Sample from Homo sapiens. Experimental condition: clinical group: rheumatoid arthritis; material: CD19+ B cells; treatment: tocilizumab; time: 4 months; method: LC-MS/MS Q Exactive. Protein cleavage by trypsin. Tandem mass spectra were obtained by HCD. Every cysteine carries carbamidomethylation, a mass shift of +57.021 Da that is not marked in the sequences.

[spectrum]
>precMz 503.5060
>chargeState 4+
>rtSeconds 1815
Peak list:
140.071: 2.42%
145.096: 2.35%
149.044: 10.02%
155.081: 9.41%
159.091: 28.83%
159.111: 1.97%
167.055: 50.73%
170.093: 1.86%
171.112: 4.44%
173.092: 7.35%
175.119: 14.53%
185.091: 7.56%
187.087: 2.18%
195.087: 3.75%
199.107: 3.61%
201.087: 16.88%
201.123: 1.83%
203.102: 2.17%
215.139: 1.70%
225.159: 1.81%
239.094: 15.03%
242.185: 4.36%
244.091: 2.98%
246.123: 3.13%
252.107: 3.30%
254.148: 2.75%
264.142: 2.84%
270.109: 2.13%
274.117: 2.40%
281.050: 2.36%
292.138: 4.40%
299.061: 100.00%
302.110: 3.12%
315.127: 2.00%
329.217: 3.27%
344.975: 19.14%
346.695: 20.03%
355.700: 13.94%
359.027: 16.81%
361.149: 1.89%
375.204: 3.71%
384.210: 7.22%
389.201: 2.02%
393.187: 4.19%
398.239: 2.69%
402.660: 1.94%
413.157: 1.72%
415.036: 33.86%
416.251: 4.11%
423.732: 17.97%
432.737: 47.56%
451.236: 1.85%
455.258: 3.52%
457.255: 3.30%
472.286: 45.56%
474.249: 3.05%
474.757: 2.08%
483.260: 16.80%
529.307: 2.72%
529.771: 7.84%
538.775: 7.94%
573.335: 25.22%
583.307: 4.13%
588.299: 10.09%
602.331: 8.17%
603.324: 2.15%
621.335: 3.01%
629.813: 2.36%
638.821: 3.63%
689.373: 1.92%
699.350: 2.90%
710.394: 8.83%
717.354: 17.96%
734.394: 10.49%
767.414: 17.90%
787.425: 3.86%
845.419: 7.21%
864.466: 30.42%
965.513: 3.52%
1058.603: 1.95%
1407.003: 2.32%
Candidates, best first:
1) KLSSWDQAETPGHTPSLR at M+1 - 0.90
Elemental formula: C87H136N26O29; Calculated mass: 2008.9967 Da; Matched intensity: 57%; Bond coverage: 13 of 17; Protein match: Splicing factor 3B subunit 1 (SF3B1, O75533); Taxon: Homo sapiens; Residues the ladder does not order: K1-L2, A8-E9, P15-L17
Ions assigned: 155.081 is PG internal, 159.091 is immonium W, 171.112 is TP-CO internal, 173.092 is AE-CO internal, 175.119 is y_1+, 185.091 is PS internal, 195.087 is GH internal, 199.107 is TP internal, 201.087 is AE internal, 201.123 is LS internal, 225.159 is b_2-NH3+, 242.185 is b_2+, 244.091 is DQ internal, 246.123 is SW-CO internal, 274.117 is SW internal, 292.138 is PGH internal, 315.127 is DQA internal, 329.217 is b_3+, 346.695 is y_6-H2O++, 355.700 is y_6++, 361.149 is SSW internal, 375.204 is y_7-H2O++, 384.210 is y_7++, 389.201 is y_11+++, 393.187 is TPGH internal, 398.239 is b_4-H2O+, 416.251 is b_4+, 423.732 is y_8-H2O++, 432.737 is y_8++, 455.258 is y_4-NH3+, 472.286 is y_4+, 483.260 is y_9++, 538.775 is y_10-H2O++, 573.335 is y_5+, 602.331 is b_5+, 638.821 is y_12-NH3++, 699.350 is b_6-H2O+, 710.394 is y_6+, 717.354 is b_6+, 767.414 is y_7+, 845.419 is b_7+, 864.466 is y_8+, 965.513 is y_9+